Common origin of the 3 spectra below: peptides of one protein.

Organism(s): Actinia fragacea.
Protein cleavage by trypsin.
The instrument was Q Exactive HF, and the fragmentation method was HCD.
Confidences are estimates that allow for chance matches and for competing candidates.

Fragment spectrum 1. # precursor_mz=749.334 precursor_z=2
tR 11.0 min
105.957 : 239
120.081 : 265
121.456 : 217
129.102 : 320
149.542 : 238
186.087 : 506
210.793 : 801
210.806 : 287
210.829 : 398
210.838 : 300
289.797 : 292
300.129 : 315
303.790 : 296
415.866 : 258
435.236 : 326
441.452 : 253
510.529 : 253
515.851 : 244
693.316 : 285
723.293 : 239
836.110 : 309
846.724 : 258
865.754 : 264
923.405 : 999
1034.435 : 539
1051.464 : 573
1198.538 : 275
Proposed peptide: ANNFQTEEEC(+57.02)KK
Certainty: secure, 99%
Peak identities: [(923.405, "y7"), (1051.464, "y8"), (1034.435, "y8-NH3"), (186.087, "b2"), (435.236, "y3"), (129.102, "y1-H2O"), (300.129, "b3"), (693.316, "y5"), (1198.538, "y9"), (120.081, "F immonium")]

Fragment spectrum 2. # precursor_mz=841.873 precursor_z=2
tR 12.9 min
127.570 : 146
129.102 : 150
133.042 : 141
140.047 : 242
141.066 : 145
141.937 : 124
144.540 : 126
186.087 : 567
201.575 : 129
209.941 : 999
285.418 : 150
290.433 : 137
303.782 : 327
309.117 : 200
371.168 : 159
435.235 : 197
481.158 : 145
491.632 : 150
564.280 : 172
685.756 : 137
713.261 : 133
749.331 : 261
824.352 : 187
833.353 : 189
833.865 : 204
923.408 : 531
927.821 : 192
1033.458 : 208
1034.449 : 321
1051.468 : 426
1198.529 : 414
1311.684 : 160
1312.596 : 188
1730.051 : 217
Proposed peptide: ANANNFQTEEEC(+57.02)KK
Certainty: secure, 99%
Peak identities: [(186.087, "b2"), (923.408, "y7"), (1051.468, "y8"), (1198.529, "y9"), (1034.449, "y8-NH3"), (749.331, "y12^2+"), (1033.458, "y8-H2O"), (435.235, "y3"), (833.353, "parent-NH3^2+"), (1312.596, "y10"), (564.280, "y4"), (371.168, "b4"), (129.102, "y1-H2O"), (133.042, "C(cam) immonium")]

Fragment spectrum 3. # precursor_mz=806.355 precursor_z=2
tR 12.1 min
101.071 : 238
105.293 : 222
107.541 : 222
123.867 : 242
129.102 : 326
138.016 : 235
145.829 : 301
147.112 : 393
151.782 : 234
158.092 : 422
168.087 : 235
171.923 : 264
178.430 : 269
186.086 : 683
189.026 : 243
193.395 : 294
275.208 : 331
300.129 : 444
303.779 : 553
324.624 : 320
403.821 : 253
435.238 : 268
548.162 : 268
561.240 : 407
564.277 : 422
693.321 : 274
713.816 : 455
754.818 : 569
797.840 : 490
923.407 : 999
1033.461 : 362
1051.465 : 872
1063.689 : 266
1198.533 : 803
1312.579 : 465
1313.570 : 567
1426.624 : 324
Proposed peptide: NANNFQTEEEC(+57.02)KK
Certainty: secure, 99%
Peak identities: [(923.407, "y7"), (1051.465, "y8"), (1198.533, "y9"), (186.086, "b2"), (797.840, "parent-NH3^2+"), (1312.579, "y10"), (713.816, "y11^2+"), (300.129, "b3"), (158.092, "a2"), (564.277, "y4"), (561.240, "b5"), (147.112, "y1"), (1033.461, "y8-H2O"), (275.208, "y2"), (129.102, "y1-H2O"), (1426.624, "y11"), (693.321, "y5"), (435.238, "y3"), (548.162, "internal EEEC(+57.02)"), (101.071, "Q immonium")]

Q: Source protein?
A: BPTI/Kunitz domain-containing protein-like (LOC116302195, A0A6P8IKU1, Actinia tenebrosa).

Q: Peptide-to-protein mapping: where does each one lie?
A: NANNFQTEEECKK (78-90), ANNFQTEEECKK (79-90), ANANNFQTEEECKK (144-157).

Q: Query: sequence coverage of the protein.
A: The peptides cover 27 of the 160 residues, i.e. 17%.